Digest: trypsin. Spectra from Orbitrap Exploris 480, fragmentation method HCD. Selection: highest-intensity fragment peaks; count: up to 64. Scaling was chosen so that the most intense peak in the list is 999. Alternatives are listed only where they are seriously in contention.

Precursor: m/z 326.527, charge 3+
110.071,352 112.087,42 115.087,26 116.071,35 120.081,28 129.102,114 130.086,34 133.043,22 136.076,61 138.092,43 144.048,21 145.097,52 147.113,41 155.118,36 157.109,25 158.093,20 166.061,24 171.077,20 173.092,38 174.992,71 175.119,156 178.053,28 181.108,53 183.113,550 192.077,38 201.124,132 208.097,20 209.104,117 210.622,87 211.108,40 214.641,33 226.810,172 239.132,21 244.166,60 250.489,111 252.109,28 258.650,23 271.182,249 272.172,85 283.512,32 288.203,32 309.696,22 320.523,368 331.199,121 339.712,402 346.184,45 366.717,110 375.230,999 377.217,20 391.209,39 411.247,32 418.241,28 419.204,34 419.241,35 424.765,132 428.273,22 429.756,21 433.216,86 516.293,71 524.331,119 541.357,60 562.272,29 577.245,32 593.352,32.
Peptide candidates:
1. EVAHLRPR, 0.99
Chemical formula: C42H72N16O11
Calculated mass: 976.5566 Da
Explained intensity: 67%
Cleavages seen: 7 of 7
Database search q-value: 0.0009
Ions assigned:
ion	m/z
imm(H)	110.07
imm(R-NH3)	112.09
y1-H2O	157.11
y1-NH3	158.09
y1	175.12
AH-CO internal	181.11
a2	201.12
AH internal	209.10
b2-H2O	211.11
y3(2+)	214.64
y5(3+)	226.81
y6(3+)	250.49
y4(2+)	271.18
y2	272.17
y7(3+)	283.51
prec-H2O(3+)	320.52
y5-NH3(2+)	331.20
y5(2+)	339.71
y6-NH3(2+)	366.72
y6(2+)	375.23
y3-NH3	411.25
b4-H2O	419.20
y7(2+)	424.77
y3	428.27
y4-NH3	524.33
y4	541.36